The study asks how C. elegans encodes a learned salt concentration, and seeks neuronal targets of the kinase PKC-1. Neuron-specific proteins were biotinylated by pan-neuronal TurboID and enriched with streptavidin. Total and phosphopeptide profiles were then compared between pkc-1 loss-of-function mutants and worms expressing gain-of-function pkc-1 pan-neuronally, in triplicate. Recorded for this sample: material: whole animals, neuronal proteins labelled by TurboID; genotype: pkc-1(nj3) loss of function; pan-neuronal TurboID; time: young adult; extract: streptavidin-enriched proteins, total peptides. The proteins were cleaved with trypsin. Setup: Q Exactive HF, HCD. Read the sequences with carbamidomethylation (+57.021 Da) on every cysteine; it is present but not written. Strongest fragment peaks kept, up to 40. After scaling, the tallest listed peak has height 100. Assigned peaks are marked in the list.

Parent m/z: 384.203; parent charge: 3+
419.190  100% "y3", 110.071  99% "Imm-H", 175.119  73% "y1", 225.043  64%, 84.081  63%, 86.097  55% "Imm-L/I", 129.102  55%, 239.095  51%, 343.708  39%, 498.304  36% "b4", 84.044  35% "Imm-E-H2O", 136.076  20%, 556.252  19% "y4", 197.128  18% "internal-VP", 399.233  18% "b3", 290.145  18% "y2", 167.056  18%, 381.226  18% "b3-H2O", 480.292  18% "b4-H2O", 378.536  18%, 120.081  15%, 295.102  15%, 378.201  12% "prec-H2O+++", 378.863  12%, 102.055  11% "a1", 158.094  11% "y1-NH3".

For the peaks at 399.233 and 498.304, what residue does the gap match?
Gap: 99.071 | Match: valine (V) | Residue mass: 99.068

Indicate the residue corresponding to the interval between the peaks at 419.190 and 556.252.
The peaks are 137.062 apart, matching histidine (H) with residue mass 137.059.

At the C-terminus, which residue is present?
Residue: arginine (R).

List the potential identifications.
EIRVPHEDR [99%]

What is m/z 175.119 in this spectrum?
What appears at m/z 175.119 is y1, namely the last residue (R), charge 1+.